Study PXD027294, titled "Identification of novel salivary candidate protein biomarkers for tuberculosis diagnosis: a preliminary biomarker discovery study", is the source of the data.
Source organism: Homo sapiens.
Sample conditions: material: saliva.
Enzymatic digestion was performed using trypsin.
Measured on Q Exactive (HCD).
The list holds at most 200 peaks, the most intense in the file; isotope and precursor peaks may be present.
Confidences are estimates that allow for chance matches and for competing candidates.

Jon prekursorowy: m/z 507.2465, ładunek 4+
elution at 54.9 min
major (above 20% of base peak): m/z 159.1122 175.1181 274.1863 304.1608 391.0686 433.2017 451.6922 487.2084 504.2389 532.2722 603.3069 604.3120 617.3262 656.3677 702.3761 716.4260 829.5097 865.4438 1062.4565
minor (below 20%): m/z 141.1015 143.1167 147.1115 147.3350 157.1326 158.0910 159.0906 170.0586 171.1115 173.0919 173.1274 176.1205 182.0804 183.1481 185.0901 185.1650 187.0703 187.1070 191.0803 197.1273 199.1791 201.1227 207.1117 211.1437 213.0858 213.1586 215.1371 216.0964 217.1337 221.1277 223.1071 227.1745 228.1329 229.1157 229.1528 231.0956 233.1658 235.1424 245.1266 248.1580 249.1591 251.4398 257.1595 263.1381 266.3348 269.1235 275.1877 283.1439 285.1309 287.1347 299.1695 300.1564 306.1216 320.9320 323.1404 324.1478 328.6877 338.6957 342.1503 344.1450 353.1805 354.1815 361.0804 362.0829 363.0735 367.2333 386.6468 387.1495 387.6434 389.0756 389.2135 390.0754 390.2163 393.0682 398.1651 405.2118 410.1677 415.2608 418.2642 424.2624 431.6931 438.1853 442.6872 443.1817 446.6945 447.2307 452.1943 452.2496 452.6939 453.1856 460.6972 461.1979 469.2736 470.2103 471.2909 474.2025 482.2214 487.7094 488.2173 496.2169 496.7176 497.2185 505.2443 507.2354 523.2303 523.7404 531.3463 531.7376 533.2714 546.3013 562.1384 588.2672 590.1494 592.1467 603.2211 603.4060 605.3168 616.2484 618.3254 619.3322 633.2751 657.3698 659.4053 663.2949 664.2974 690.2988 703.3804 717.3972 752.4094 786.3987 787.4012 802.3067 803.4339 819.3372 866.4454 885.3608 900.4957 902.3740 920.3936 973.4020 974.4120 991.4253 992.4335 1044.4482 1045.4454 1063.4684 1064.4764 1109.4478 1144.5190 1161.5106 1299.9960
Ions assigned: 175.1181 y1 +R, 304.1608 y2 +E, 433.2017 y3 +E, 532.2722 y4 +V, 603.3069 y5 +A, 702.3761 y6 +V, 865.4438 y7 +Y, 323.1404 b3 +QGH, 470.2103 b4 +F, 633.2751 b5 +Y, 690.2988 b6 +G, 819.3372 b7 +E, 410.1677 b7(2+), 920.3936 b8 +T, 460.6972 b8(2+), 991.4253 b9 +A, 496.2169 b9(2+), 1062.4565 b10 +A, 531.7376 b10(2+), 1161.5106 b11 +V, 287.1347 y2-NH3, 306.1216 b3-NH3, 453.1856 b4-NH3, 616.2484 b5-NH3, 802.3067 b7-NH3, 902.3740 b8-H2O, 451.6922 b8-H2O(2+), 973.4020 b9-H2O, 974.4120 b9-NH3, 487.2084 b9-H2O(2+), 1044.4482 b10-H2O, 1045.4454 b10-NH3, 523.2303 b10-NH3(2+), 1144.5190 b11-NH3, 158.0910 a2, 143.1167 internal AV-CO, 171.1115 internal AV, 173.0919 internal TA, 187.0703 internal GE, 201.1227 internal VE-CO, 213.0858 internal ET-H2O, 229.1157 internal VE, 231.0956 internal ET, 235.1424 internal VY-CO, 263.1381 internal VY, 300.1564 internal AVE, 405.2118 internal AAVY, 176.1205 y1 M+1, 452.1943 b8-H2O(2+) M+1, 452.6939 b8-H2O(2+) M+2, 461.1979 b8(2+) M+1, 487.7094 b9-H2O(2+) M+1, 496.7176 b9(2+) M+1, 497.2185 b9(2+) M+2, 533.2714 y4 M+1, 604.3120 y5 M+1, 605.3168 y5 M+2, 703.3804 y6 M+1, 866.4454 y7 M+1, 992.4335 b9 M+1, 1063.4684 b10 M+1, 1064.4764 b10 M+2
Leading candidate: QGHFYGETAAVYVAVEER
Confidence: secure, 99%
Alternatives: n/a
Theoretical neutral mass: 2024.9592 Da
Bonds covered: 15 of 17
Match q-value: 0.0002
Protein's organism: Homo sapiens
Measured neutral mass: 2024.957 Da